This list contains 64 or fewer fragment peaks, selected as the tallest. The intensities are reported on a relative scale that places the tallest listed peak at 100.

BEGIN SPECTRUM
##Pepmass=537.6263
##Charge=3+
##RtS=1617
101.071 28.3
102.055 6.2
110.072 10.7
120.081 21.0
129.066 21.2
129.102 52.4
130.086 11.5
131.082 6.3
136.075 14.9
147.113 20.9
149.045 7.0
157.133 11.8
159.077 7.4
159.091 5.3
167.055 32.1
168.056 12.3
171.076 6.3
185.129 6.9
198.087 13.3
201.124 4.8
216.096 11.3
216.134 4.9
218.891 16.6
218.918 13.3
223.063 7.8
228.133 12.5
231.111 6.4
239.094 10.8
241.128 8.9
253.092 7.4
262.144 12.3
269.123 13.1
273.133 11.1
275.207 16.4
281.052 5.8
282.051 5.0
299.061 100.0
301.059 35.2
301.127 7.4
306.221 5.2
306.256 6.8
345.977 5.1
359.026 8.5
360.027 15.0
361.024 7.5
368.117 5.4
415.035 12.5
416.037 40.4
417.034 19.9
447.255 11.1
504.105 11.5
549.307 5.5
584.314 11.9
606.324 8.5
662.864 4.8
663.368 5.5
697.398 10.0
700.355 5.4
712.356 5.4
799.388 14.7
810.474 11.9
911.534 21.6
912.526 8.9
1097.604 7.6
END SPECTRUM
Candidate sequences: {"GASAINWTLIHGDKK": 0.99}
PTMs: none
Molecular formula: C72H115N21O21
Theoretical neutral mass: 1609.8576 Da
Cleavages seen: 12 of 14
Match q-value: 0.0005
Protein's organism: Mus musculus
Precursor neutral mass: 1609.857 Da
Peak labels: 101.07 is a2+ | 110.07 is imm(H) | 129.07 is b2+ | 129.10 is y1-H2O+ | 130.09 is y1-NH3+ | 147.11 is y1+ | 159.09 is imm(W) | 198.09 is b3-H2O+ | 216.10 is b3+ | 269.12 is b4-H2O+ | 275.21 is y2+ | 447.26 is y4+ | 549.31 is y9++ | 584.31 is y5+ | 606.32 is y10++ | 662.86 is y11++ | 663.37 is y11++ iso1 | 697.40 is y6+ | 810.47 is y7+ | 911.53 is y8+ | 1097.60 is y9+

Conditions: Organism: Mus musculus. Recorded for this sample: material: liver nuclei (MNase-digested chromatin extract); genotype: FLAG-HA-H3.3A heterozygous; treatment: native anti-HA pull-down (bait FLAG-HA-H3.3A nucleosomes); time: CT20; setting: constant darkness after 12 h light-dark entrainment. The peptides come from proteins digested with trypsin. The data come from Q Exactive HF.